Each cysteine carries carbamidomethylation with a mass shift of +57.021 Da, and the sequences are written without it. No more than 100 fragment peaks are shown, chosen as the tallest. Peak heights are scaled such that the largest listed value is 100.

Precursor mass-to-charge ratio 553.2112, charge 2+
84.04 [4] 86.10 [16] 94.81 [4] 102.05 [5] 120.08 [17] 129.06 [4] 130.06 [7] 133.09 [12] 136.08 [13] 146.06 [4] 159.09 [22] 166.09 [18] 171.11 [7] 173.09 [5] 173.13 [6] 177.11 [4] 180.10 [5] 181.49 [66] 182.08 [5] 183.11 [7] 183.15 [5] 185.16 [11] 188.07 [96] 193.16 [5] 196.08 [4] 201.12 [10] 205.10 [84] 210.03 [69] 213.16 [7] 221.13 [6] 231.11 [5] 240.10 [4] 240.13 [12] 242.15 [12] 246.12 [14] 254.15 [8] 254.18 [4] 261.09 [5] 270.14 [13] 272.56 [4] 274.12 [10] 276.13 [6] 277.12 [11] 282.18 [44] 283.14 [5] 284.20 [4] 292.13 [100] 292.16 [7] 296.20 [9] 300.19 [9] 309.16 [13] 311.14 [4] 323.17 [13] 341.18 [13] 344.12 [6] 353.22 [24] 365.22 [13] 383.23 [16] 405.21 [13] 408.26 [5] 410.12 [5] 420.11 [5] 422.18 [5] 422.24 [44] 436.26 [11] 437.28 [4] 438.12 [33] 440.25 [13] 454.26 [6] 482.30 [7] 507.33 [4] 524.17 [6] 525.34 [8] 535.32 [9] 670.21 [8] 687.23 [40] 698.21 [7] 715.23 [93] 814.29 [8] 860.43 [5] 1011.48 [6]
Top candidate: no peptide assigned

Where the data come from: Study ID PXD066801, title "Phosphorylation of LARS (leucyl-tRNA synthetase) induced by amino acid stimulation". Taxonomy: Homo sapiens. Experimental condition: strain: HEK293T; material: cells; genotype: overexpression of FLAG-tagged LARS; extract: anti-FLAG affinity purification, in-gel digest of LARS band. The digesting enzyme was trypsin. Recorded on Orbitrap Eclipse.